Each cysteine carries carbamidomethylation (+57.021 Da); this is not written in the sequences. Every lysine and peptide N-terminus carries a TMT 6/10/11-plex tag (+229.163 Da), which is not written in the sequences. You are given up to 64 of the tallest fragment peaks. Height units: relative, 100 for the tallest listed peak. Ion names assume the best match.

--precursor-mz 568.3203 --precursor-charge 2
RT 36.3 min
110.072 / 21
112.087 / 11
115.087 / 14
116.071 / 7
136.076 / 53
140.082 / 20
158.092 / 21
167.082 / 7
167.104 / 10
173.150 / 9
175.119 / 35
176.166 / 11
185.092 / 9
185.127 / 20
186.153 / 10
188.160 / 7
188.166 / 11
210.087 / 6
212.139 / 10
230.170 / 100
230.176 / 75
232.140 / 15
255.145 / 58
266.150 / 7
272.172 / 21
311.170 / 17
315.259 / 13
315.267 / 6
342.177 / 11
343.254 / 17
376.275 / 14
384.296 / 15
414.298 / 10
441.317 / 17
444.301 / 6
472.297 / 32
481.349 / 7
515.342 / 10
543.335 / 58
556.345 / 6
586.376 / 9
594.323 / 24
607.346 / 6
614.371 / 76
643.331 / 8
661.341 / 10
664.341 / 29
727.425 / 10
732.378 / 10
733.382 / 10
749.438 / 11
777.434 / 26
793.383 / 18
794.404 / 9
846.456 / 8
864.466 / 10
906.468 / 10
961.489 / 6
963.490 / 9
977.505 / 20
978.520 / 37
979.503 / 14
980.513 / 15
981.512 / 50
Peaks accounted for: 175.12 -> y1 | 272.17 -> y2 | 664.34 -> y6 | 793.38 -> y7 | 343.25 -> b1 | 472.30 -> b2 | 543.34 -> b3 | 614.37 -> b4 | 777.43 -> b5 | 864.47 -> b6 | 158.09 -> y1-NH3 | 255.15 -> y2-NH3 | 342.18 -> y3-NH3 | 846.46 -> b6-H2O | 315.26 -> a1 | 444.30 -> a2 | 515.34 -> a3 | 586.38 -> a4 | 749.44 -> a5 | 167.08 -> int. SP-H2O | 185.09 -> int. SP | 112.09 -> immonium R-NH3 | 136.08 -> immonium Y | 230.17 -> intact tag
Candidate peptides:
1. LEAAYSPR (99%)
PTMs: only the fixed ones
Elemental formula: C48[13C]4H83N12[15N]O15
Error: +2.1 ppm
Explained intensity: 53%
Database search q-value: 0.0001
Source protein: Small subunit processome component 20 homolog (UTP20, O75691)
Residues: 2632-2639
Organism: Homo sapiens
Measured neutral mass: 1134.626 Da
Order not shown by the fragments: none

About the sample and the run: The sample material stems from Homo sapiens. Sample conditions: run type: fraction series; material: cells; fraction: 3. Digestion was done with trypsin. Run on Q Exactive HF, fragmented with HCD.